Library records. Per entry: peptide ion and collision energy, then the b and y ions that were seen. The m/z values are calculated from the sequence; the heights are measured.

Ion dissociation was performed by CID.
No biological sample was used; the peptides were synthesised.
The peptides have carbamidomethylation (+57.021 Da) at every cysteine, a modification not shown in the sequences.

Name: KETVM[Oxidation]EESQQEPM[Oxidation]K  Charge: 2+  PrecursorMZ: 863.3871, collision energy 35
258.145 [2] <b2+>
294.148 [3] <y2+>
359.193 [2] <b3+>
391.201 [36] <y3+>
432.194 [1] <b7++>
432.200 [1] <y7++>
458.261 [5] <b4+>
520.244 [6] <y4+>
539.740 [1] <b9++>
603.769 [1] <b10++>
605.296 [3] <b5+>
634.760 [1] <y10++>
648.302 [5] <y5+>
668.290 [1] <b11++>
684.294 [1] <y11++>
734.339 [7] <b6+>
776.361 [4] <y6+>
799.340 [100] <y13++>
950.414 [5] <b8+>
992.435 [13] <y8+>
1078.472 [8] <b9+>
1121.478 [12] <y9+>
1206.531 [11] <b10+>
1268.513 [12] <y10+>
1335.573 [61] <b11+>
1367.582 [3] <y11+>
1432.626 [1] <b12+>
1468.629 [6] <y12+>
1579.661 [2] <b13+>
1597.672 [4] <y13+>

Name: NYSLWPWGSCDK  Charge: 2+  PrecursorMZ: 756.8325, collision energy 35
262.140 [1] <y2+>
278.114 [10] <b2+>
365.146 [3] <b3+>
422.170 [1] <y3+>
425.182 [1] <y7++>
478.230 [5] <b4+>
509.202 [2] <y4+>
518.221 [2] <y8++>
566.224 [6] <y5+>
574.763 [1] <y9++>
618.279 [3] <y10++>
664.309 [34] <b5+>
699.811 [2] <y11++>
752.303 [1] <y6+>
761.362 [1] <b6+>
849.356 [100] <y7+>
947.441 [3] <b7+>
1004.462 [1] <b8+>
1035.435 [49] <y8+>
1091.495 [1] <b9+>
1148.519 [10] <y9+>
1235.551 [21] <y10+>
1251.525 [1] <b10+>
1366.552 [1] <b11+>

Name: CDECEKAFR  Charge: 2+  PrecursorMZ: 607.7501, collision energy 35
175.119 [6] <y1+>
261.163 [2] <y4++>
276.065 [21] <b2+>
322.187 [34] <y2+>
325.685 [1] <y5++>
393.224 [74] <y3+>
405.107 [43] <b3+>
447.160 [1] <b7++>
470.221 [100] <y7++>
520.694 [3] <b8++>
521.319 [66] <y4+>
527.735 [24] <y8++>
565.138 [15] <b4+>
650.362 [37] <y5+>
694.181 [17] <b5+>
810.393 [62] <y6+>
822.276 [7] <b6+>
893.313 [13] <b7+>
939.435 [43] <y7+>
1040.381 [19] <b8+>
1054.462 [5] <y8+>

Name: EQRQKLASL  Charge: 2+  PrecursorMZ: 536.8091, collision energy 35
219.134 [18] <y2+>
258.108 [1] <b2+>
266.179 [1] <y5++>
290.171 [6] <y3+>
330.208 [1] <y6++>
335.685 [2] <b5++>
392.227 [18] <b6++>
403.255 [6] <y4+>
408.259 [2] <y7++>
414.210 [14] <b3+>
427.746 [31] <b7++>
471.262 [33] <b8++>
472.288 [100] <y8++>
531.350 [3] <y5+>
542.268 [5] <b4+>
659.409 [3] <y6+>
670.363 [24] <b5+>
783.447 [25] <b6+>
815.510 [6] <y7+>
854.484 [13] <b7+>
941.516 [1] <b8+>
943.568 [1] <y8+>

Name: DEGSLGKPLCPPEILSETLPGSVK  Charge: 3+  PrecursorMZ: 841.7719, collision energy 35
244.147 [1] <y5++>
245.077 [1] <b2+>
246.181 [1] <y2+>
300.689 [1] <y6++>
302.098 [1] <b3+>
333.213 [1] <y3+>
344.169 [1] <b7++>
351.213 [1] <y7++>
389.130 [3] <b4+>
390.235 [2] <y4+>
392.695 [1] <b8++>
449.237 [1] <b9++>
459.251 [1] <y9++>
487.287 [56] <y5+>
502.214 [6] <b5+>
515.793 [1] <y10++>
529.253 [3] <b10++>
559.236 [2] <b6+>
572.335 [1] <y11++>
600.372 [24] <y6+>
626.306 [1] <b12++>
685.382 [1] <y13++>
687.331 [9] <b7+>
690.827 [16] <b13++>
701.419 [28] <y7+>
733.909 [100] <y14++>
747.369 [41] <b14++>
784.384 [2] <b8+>
803.911 [45] <b15++>
813.924 [17] <y15++>
830.462 [23] <y8+>
847.427 [1] <b16++>
897.468 [7] <b9+>
911.948 [15] <b17++>
917.494 [48] <y9+>
918.992 [24] <y17++>
1011.551 [28] <y19++>
1030.578 [34] <y10+>
1057.498 [54] <b10+>
1067.540 [1] <b20++>
1096.051 [1] <b21++>
1139.567 [48] <b22++>
1140.119 [48] <y22++>
1143.662 [7] <y11+>
1154.551 [2] <b11+>
1189.101 [5] <b23++>
1204.641 [1] <y23++>
1272.705 [2] <y12+>
1369.757 [5] <y13+>
1380.646 [2] <b13+>
1466.810 [6] <y14+>
1493.730 [1] <b14+>
1739.925 [1] <y16+>
1822.889 [1] <b17+>

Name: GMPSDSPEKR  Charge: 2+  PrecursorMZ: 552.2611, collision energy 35
175.119 [1] <y1+>
189.069 [1] <b2+>
286.122 [1] <b3+>
303.214 [8] <y2+>
308.674 [1] <y5++>
366.188 [1] <y6++>
373.154 [1] <b4+>
409.704 [1] <y7++>
432.257 [1] <y3+>
458.230 [100] <y8++>
465.205 [1] <b9++>
488.181 [1] <b5+>
523.750 [1] <y9++>
529.309 [2] <y4+>
575.213 [1] <b6+>
616.341 [6] <y5+>
672.266 [1] <b7+>
731.368 [2] <y6+>
801.308 [4] <b8+>
818.400 [2] <y7+>
915.453 [8] <y8+>
929.403 [1] <b9+>

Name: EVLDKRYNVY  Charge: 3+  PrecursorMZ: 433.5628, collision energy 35
182.081 [100] <y1+>
229.118 [4] <b2+>
281.150 [8] <y2+>
293.166 [2] <b5++>
342.202 [3] <b3+>
357.682 [7] <y5++>
371.216 [1] <b6++>
395.193 [2] <y3+>
421.730 [50] <y6++>
457.229 [2] <b4+>
479.243 [18] <y7++>
535.785 [45] <y8++>
558.256 [5] <y4+>
559.304 [12] <b9++>
585.319 [1] <y9++>
585.324 [1] <b5+>
714.357 [1] <y5+>
741.425 [1] <b6+>
904.489 [1] <b7+>
1169.631 [1] <y9+>

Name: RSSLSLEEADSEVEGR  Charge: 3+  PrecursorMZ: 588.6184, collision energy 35
166.090 [1] <b3++>
175.119 [3] <y1+>
222.632 [1] <b4++>
232.140 [41] <y2+>
244.140 [3] <b2+>
266.148 [1] <b5++>
295.151 [2] <y5++>
322.690 [1] <b6++>
331.172 [1] <b3+>
338.667 [4] <y6++>
361.183 [61] <y3+>
387.211 [16] <b7++>
396.180 [3] <y7++>
431.699 [7] <y8++>
444.257 [8] <b4+>
451.733 [30] <b8++>
460.251 [83] <y4+>
487.251 [55] <b9++>
496.220 [14] <y9++>
531.289 [20] <b5+>
544.765 [67] <b10++>
560.741 [9] <y10++>
617.283 [4] <y11++>
644.373 [46] <b6+>
652.802 [79] <b12++>
660.799 [8] <y12++>
676.326 [36] <y6+>
702.336 [80] <b13++>
717.341 [1] <y13++>
760.857 [3] <y14++>
766.857 [100] <b14++>
773.415 [46] <b7+>
791.353 [51] <y7+>
795.368 [19] <b15++>
804.373 [3] <y15++>
862.390 [13] <y8+>
902.458 [18] <b8+>
973.495 [17] <b9+>
991.433 [7] <y9+>
1088.522 [3] <b10+>
1175.554 [1] <b11+>
1233.559 [1] <y11+>
1304.596 [1] <b12+>